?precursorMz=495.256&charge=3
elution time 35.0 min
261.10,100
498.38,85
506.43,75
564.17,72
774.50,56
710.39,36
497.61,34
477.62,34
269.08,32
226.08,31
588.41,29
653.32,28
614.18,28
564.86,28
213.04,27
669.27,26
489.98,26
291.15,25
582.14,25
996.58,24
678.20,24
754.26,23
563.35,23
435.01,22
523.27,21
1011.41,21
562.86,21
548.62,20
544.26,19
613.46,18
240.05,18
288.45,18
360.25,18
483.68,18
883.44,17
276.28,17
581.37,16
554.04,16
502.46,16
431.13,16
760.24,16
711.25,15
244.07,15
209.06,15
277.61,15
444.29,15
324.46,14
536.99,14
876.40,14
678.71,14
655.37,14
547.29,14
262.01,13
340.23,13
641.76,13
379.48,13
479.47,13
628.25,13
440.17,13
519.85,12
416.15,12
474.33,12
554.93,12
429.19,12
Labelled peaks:
261.10	y(2) +NK
360.25	y(3) +V
588.41	y(5) +DL
774.50	y(6) +W
564.17	y(9)++ +SHE
614.18	y(10)++ +V
678.71	y(11)++ +E
444.29	b(4)
581.37	b(5) +H
291.15	b(5)++
710.39	b(6) +E
1011.41	b(8) +WD
506.43	b(8)++
562.86	b(9)++ +L
340.23	b(3)-NH3
711.25	b(6) 13C
Sequence: KEVSHEWDLVNK
Reliability: 99%
PTMs: none
Intensity explained: 36%
Bonds covered: 10 of 11
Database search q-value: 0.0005
Measured neutral mass: 1482.746 Da
Cleavage: one end was not made by the enzyme
Residues the ladder does not order: N11-K12

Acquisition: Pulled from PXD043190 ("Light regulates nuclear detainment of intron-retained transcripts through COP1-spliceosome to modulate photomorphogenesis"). The sample comes from Arabidopsis thaliana. Conditions of this sample: genotype: DCS5 overexpression (YFP tag); treatment: immunoprecipitation bait DCS5 (YFP tag). The proteins had been digested by trypsin. These are HCD spectra acquired on Orbitrap Fusion. The fragment scans are low resolution (about ±0.5 m/z).